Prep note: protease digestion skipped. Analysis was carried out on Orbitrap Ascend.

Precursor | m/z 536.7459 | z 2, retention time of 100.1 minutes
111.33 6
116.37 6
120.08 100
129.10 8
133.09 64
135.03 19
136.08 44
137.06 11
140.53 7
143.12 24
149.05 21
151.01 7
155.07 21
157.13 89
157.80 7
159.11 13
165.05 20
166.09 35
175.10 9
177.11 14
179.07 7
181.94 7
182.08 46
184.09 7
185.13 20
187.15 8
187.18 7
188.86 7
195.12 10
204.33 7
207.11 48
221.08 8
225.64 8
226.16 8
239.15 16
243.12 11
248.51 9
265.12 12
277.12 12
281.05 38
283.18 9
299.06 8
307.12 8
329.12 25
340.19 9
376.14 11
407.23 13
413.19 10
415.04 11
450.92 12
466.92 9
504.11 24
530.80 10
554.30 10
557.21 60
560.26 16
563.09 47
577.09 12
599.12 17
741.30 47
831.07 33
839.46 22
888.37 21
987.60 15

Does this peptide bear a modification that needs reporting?
Yes. Present: oxidation on M8.

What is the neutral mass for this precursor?
Applying (m/z − 1.00728) × 2 yields 1071.477 Da.

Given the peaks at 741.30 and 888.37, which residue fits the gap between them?
The spacing of 147.07 matches phenylalanine (F), whose residue mass is 147.07.

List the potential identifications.
AIFPSPMM(+15.99)Y (95%)

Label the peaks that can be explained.
F immonium 120.08
Y immonium 136.08
a(2) 157.13
y(1) 182.08
b(2) 185.13
y(2)-CH4SO 265.12
y(2) 329.12
internal-PMM(+15.99) 376.14
internal-PSPM 413.19
y(4) 557.21
y(6) 741.30
y(7) 888.37

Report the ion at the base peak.
m/z 120.08 is identified as F immonium, representing the immonium ion of phenylalanine.